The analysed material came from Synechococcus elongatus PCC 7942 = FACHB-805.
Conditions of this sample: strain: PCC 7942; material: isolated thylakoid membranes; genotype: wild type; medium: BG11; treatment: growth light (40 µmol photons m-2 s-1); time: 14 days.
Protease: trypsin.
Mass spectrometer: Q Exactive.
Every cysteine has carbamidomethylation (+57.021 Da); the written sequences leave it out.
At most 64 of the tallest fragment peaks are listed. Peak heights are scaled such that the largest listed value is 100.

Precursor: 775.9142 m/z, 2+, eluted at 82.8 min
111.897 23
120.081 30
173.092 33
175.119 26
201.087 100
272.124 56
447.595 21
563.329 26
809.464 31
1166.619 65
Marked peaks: 120.081 imm. F, 173.092 a(2), 175.119 y(1), 201.087 b(2), 272.124 b(3), 563.329 y(5), 809.464 y(7), 1166.619 y(10)
Peptide: AEAIDELFVAFGLR, 0.90
Mods: none | Mass error: -0.1 ppm | Explained intensity: 89% | Bond coverage: 6 of 13 | Peptide ends: one end was not made by the enzyme | Order taken from the database: A1-E2, D5-L7, F8-V9, A10-L13